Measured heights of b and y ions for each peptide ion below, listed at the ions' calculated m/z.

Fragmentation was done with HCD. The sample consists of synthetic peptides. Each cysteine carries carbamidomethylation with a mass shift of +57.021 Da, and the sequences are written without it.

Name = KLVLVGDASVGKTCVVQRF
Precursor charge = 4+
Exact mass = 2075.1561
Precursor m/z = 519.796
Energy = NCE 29
mass,RA,Annotation
547.792,100,y9++
519.282,84,y8++
640.843,82,y11++
597.327,63,y10++
725.456,35,b7
166.086,33,y1
454.339,32,b4
549.314,23,y4
553.407,21,b5
676.361,20,y12++
450.246,16,y3
762.385,16,y14++
796.493,14,b8
909.461,12,y7
341.255,8,b3
883.525,8,b9
808.413,7,y6
398.553,6,y10+++
610.429,6,b6
648.383,6,y5
733.875,5,y13++
442.266,4,b9++
451.243,4,y12+++
714.898,4,b14++
242.186,3,b2
322.187,3,y2
363.231,3,b7++
398.750,3,b8++
277.207,2,b5++
764.432,2,b15++
1094.578,2,y9
275.161,1,y4++
455.234,1,y7++

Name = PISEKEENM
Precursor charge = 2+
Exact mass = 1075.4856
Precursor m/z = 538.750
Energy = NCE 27
mass,RA,Annotation
866.356,100,y7
211.144,37,b2
979.440,21,y8
150.058,19,y1
813.399,12,b7
650.281,9,y5
927.442,9,b8
264.101,7,y2
779.324,6,y6
407.203,5,b7++
427.219,5,b4
684.356,4,b6
298.176,3,b3

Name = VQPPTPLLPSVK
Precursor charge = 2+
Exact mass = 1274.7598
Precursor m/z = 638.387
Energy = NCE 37
mass,RA,Annotation
524.824,100,y10++
430.266,73,y4
753.487,71,y7
1048.640,54,y10
228.134,40,b2
377.247,33,y7++
951.587,30,y9
147.113,24,y1
854.535,15,y8
543.350,14,y5
476.297,11,y9++
246.181,9,y2
656.434,6,y6
427.771,5,y8++
333.213,4,y3

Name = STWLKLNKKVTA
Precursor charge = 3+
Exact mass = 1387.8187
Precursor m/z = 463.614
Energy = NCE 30
mass,RA,Annotation
600.877,100,y10++
507.837,51,y9++
189.087,29,b2
451.295,26,y8++
191.103,16,y2
651.401,12,y11++
773.488,11,y7
901.583,11,y8
418.266,6,y4
660.404,6,y6
546.361,4,y5
290.171,3,y3
387.248,3,y7++
599.869,2,b10++
1014.667,2,y9
330.706,1,y6++
375.166,1,b3

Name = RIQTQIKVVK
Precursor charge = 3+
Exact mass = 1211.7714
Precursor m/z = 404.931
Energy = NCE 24
mass,RA,Annotation
484.306,100,b8++
533.840,61,b9++
398.251,49,b3
147.113,47,y1
586.429,45,y5
473.345,41,y4
627.357,39,b5
740.441,37,b6
499.299,26,b4
345.250,18,y3
270.192,16,b2
246.181,11,y2
293.718,9,y5++
714.487,9,y6
199.629,8,b3++
868.536,8,b7
314.182,7,b5++
408.271,7,y7++
250.153,5,b4++
434.772,5,b7++
815.535,5,y7
237.176,4,y4++
472.300,4,y8++
357.747,3,y6++

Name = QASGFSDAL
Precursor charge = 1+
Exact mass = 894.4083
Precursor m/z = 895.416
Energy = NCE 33
mass,RA,Annotation
200.103,100,b2
203.139,57,y2
344.156,49,b4
287.135,40,b3
693.284,29,b7
764.321,29,b8
491.225,20,b5
405.198,17,y4

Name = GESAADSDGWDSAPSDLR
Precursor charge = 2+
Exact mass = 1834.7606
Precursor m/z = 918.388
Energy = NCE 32
mass,RA,Annotation
587.315,100,y5
288.203,91,y2
745.384,58,y7
860.411,57,y8
1103.512,51,y10
1420.598,38,y13
1305.571,35,y12
658.352,27,y6
1218.539,27,y11
187.071,23,b2
274.103,23,b3
345.140,22,b4
1491.635,19,y14
1046.490,17,y9
175.119,14,y1
416.178,7,b5
403.230,5,y3
531.205,5,b6
490.262,4,y4
618.237,3,b7
733.263,3,b8
1562.672,3,y15
790.285,2,b9
976.364,2,b10
1649.704,2,y16
1178.423,1,b12

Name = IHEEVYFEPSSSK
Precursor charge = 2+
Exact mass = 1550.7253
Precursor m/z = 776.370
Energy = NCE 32
mass,RA,Annotation
505.262,100,y5
251.150,89,b2
719.828,66,y12++
1301.590,49,y11
944.436,35,y8
380.193,33,b3
1172.547,24,y10
509.235,21,b4
781.373,20,y7
608.304,18,b5
1043.504,17,y9
634.304,15,y6
616.285,11,b10++
1047.478,11,b8
321.177,10,y3
771.367,10,b6
234.145,7,y2
918.436,5,b7
147.113,4,y1
408.209,4,y4